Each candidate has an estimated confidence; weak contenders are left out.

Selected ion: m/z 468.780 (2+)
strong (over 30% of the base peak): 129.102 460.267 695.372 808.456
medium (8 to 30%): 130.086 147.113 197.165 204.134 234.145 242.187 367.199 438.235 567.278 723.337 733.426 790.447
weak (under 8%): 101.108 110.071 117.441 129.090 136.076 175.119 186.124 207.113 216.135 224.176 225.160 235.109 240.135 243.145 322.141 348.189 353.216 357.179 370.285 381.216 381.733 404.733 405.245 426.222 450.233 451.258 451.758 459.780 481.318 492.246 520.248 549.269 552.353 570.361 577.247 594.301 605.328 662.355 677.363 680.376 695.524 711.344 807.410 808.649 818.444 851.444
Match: KLKEAYGK (99%)
Mods: none
Matched intensity: 76%
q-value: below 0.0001
From protein: Tetratricopeptide TPR_2 repeat protein (Amuc_0025, B2UL83)
Location: 597-604
Residues the ladder does not order: none
Fragment matches:
y1: 147.113
y2: 204.134
y3: 367.199
y4: 438.235
y5: 567.278
y6: 695.372
y6++: 348.189
y7: 808.456
y7++: 404.733
b2: 242.187
b3: 370.285
b5: 570.361
b6: 733.426
b7: 790.447
y1-H2O: 129.102
y1-NH3: 130.086
y2-H2O: 186.124
y5-H2O: 549.269
y6-H2O: 677.363
b2-H2O: 224.176
b2-NH3: 225.160
b4-H2O: 481.318
b5-H2O: 552.353
a1: 101.108
parent-NH3++: 460.267
internal AY-CO: 207.113
internal AY: 235.109
internal KEAY: 492.246
imm(Y): 136.076

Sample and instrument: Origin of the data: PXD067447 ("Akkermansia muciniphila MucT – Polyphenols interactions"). Source organism: Akkermansia muciniphila ATCC BAA-835. Conditions of this sample: strain: MucT (ATCC BAA-835); material: cells; medium: basal medium; treatment: vehicle control; time: 21 h. The enzyme used for digestion was trypsin. Spectra were recorded on Orbitrap Exploris 480 using HCD fragmentation.